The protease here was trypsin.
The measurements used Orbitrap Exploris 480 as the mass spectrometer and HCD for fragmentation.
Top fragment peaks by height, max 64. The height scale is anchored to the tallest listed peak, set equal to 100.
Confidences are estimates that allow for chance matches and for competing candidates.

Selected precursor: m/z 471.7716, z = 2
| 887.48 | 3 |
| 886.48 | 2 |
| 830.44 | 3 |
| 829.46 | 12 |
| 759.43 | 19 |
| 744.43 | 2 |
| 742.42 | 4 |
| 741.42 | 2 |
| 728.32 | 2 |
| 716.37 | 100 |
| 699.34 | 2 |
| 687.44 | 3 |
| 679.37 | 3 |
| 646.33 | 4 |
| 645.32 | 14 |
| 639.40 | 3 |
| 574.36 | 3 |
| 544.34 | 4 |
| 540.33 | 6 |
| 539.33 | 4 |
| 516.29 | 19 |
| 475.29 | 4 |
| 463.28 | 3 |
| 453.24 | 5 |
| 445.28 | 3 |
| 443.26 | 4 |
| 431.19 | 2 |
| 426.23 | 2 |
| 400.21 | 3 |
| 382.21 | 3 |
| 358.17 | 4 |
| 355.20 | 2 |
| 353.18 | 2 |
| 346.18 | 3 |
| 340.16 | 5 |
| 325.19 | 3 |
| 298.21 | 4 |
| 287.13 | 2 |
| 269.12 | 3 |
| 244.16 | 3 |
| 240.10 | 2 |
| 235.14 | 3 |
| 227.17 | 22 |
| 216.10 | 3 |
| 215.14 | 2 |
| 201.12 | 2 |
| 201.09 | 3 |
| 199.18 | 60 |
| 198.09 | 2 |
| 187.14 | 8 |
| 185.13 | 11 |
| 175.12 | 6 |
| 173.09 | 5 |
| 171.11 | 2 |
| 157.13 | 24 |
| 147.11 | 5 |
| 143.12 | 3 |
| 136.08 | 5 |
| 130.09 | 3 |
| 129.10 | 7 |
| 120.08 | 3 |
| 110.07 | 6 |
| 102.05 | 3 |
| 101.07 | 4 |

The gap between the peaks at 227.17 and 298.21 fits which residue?
Delta = 71.04; match: alanine (A) (residue mass 71.04).

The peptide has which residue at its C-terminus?
Arginine, R.

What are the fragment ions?
- y1, 175.12
- y3, 346.18
- y5, 516.29
- y7, 716.37
- y8, 829.46
- b2, 227.17
- b3, 298.21
- y7-17, 699.34
- a2, 199.18
- int(GL-28), 143.12
- int(IA-28), 157.13
- int(GL), 171.11
- int(AE-28), 173.09
- int(IA), 185.13
- int(AE), 201.09
- immonium E, 102.05

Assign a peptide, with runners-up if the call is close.
IIAEGLNGR
ID confidence: 0.99

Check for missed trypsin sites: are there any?
None were missed.

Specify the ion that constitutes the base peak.
m/z 716.37 = y7; the last 7 residues (AEGLNGR), charge 1+.

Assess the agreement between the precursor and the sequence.
The deviation from the calculated m/z of 471.7720 is -0.8 ppm.

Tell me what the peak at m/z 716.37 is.
The peak at m/z 716.37 is the ion y7, which here means the last 7 residues (AEGLNGR), charge 1+.